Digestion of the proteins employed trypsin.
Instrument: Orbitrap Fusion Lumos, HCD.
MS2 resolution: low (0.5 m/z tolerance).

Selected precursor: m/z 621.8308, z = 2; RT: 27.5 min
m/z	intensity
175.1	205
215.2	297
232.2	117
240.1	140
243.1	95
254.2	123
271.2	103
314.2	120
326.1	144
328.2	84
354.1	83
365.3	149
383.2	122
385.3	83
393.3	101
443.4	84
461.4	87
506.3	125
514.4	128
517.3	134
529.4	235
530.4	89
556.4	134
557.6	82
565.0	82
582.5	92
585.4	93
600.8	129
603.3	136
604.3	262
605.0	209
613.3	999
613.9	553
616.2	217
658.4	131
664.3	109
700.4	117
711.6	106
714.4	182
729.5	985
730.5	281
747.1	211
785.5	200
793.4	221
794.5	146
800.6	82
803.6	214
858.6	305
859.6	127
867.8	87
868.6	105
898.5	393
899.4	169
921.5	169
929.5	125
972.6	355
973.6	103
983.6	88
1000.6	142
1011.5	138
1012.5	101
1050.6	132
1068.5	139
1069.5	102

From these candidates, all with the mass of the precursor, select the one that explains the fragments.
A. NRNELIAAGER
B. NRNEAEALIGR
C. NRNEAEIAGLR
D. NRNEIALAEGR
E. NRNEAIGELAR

B, NRNEAEALIGR. Matched b and y fragment ions: 12 for A, 20 for B, 15 for C, 15 for D and 12 for E.

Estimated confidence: high
Peak labels: precursor-H2O++ at 613.3, y7 at 729.5, b8 at 898.5, y9 at 972.6, y8 at 858.6, y2-NH3 at 215.2, y7 13C at 730.5, y5 at 529.4, y1 at 175.1, b7 at 785.5, b6 at 714.4, b8 13C at 899.4, y7++ at 365.3, b10 at 1068.5, b9 at 1011.5, b10-H2O at 1050.6, y6 at 658.4, b4 at 514.4, y8 13C at 859.6, b2-NH3 at 254.2, y2 at 232.2, b2 at 271.2, y9 13C at 973.6, b10 13C at 1069.5, b9 13C at 1012.5, a2 at 243.1, b5 at 585.4, y5 13C at 530.4, a9 at 983.6, b3 at 385.3, y10++ at 565.0